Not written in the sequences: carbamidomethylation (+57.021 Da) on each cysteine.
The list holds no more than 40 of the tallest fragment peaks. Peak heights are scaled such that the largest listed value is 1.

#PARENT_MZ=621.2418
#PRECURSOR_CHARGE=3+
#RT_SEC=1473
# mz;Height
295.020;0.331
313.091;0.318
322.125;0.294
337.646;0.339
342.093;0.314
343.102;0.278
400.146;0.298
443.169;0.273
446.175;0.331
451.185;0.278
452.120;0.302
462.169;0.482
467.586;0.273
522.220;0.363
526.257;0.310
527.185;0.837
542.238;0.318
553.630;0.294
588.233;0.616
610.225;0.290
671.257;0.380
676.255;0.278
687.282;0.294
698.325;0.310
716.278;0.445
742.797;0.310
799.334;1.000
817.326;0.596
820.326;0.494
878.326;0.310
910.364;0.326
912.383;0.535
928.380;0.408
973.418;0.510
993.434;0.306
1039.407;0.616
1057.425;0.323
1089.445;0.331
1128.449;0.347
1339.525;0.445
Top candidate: GDLCQCAEENCSYQK
Chance of being right: 0.90
Other candidates: none found
PTMs: only the fixed ones; Chemical formula: C72H112N22O30S3; Monoisotopic mass: 1860.7077 Da; Precursor mass error: -2.2 ppm; Explained intensity: 21%; Cleavages seen: 5 of 14; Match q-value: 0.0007; Precursor neutral mass: 1860.704 Da; Order not shown by the fragments: G1-C4, Q5-C6, N10-K15
Peak assignments:
446.175 b4
799.334 y6
910.364 y7-H2O
928.380 y7
1039.407 y8-H2O
1057.425 y8
1128.449 y9
Further peaks fit a co-eluting peptide: ETQYSYDGVTEHCDR, charge 3, m/z 620.59; its peaks: b4 522.220, y5 716.278, y6 817.326, y8 973.418

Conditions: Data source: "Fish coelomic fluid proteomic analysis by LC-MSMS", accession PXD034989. Proteins were proteolysed with trypsin. Instrument | timsTOF Pro.